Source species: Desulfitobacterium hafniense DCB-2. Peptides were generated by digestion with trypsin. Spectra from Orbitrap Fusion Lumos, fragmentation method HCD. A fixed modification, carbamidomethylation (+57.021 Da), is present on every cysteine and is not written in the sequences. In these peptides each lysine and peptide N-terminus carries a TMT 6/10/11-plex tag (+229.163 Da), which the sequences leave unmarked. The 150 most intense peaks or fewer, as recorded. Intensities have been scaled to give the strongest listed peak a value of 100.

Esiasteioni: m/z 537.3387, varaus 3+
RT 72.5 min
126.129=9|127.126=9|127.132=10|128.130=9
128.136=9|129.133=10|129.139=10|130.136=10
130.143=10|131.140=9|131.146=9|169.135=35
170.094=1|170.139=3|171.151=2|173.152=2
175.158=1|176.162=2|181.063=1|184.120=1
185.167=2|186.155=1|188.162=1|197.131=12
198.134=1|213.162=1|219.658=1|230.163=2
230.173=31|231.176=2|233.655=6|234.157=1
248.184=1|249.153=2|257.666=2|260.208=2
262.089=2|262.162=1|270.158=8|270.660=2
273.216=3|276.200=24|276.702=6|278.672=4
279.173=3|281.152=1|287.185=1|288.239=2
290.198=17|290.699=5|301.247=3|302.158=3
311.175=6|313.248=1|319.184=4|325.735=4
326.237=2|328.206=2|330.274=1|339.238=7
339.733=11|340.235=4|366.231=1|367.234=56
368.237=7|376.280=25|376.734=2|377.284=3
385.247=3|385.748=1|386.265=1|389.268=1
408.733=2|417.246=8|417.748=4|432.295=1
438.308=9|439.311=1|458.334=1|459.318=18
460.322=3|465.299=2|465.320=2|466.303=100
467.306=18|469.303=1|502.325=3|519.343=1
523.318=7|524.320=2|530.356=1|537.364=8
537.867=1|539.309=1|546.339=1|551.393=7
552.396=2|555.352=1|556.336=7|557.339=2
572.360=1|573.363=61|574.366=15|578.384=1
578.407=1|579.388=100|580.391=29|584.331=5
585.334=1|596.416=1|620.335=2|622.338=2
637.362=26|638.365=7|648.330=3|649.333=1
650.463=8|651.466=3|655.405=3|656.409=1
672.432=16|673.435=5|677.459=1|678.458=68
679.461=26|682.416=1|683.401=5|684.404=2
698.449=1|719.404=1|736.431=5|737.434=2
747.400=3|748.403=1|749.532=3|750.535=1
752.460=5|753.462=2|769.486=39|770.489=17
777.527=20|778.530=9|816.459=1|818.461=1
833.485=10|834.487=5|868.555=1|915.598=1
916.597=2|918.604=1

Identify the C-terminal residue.
Lysine, symbol K.

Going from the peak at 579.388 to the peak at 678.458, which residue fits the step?
Gap 99.070: valine (V), residue mass 99.068.

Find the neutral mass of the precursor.
A neutral mass of 1608.994 Da follows from (m/z − 1.00728) × 3.

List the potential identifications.
HVIVVPVNM(ox)K - 0.99

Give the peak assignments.
126.129: reporter ion, 127.126: reporter ion, 127.132: reporter ion, 128.130: reporter ion, 128.136: reporter ion, 129.133: reporter ion, 129.139: reporter ion, 130.136: reporter ion, 130.143: reporter ion, 131.140: reporter ion, 131.146: reporter ion, 169.135: int VP-CO, 170.139: int VP-CO 13C, 184.120: b1(2+), 185.167: int VI-CO, 197.131: int VP, 198.134: int VP 13C, 213.162: int VI, 230.163: y2-CH4SO(2+), 230.173: intact tag, 231.176: intact tag 13C, 233.655: b2(2+), 234.157: b2(2+) 13C, 262.089: int NM(ox), 262.162: y2(2+), 287.185: y3-CH4SO(2+), 290.198: b3(2+), 290.699: b3(2+) 13C, 311.175: int PVN, 319.184: y3(2+), 339.238: a1, 339.733: b4(2+), 340.235: b4(2+) 13C, 367.234: b1, 368.237: b1 13C, 376.280: y1, 377.284: y1 13C, 385.247: y5-CH4SO(2+), 385.748: y5-CH4SO(2+) 13C, 389.268: b5(2+), 408.733: y5-NH3(2+), 417.246: y5(2+), 417.748: y5(2+) 13C, 438.308: a2, 439.311: a2 13C, 459.318: y2-CH4SO, 460.322: y2-CH4SO 13C, 466.303: b2, 467.306: b2 13C, 523.318: y2, 524.320: y2 13C, 551.393: a3, 552.396: a3 13C, 573.363: y3-CH4SO, 574.366: y3-CH4SO 13C, 579.388: b3, 580.391: b3 13C, 620.335: y3-NH3, 637.362: y3, 638.365: y3 13C, 650.463: a4, 651.466: a4 13C, 672.432: y4-CH4SO, 673.435: y4-CH4SO 13C, 678.458: b4, 679.461: b4 13C, 719.404: y4-NH3, 736.431: y4, 737.434: y4 13C, 749.532: a5, 750.535: a5 13C, 769.486: y5-CH4SO, 770.489: y5-CH4SO 13C, 777.527: b5, 778.530: b5 13C, 816.459: y5-NH3, 833.485: y5, 834.487: y5 13C, 868.555: y6-CH4SO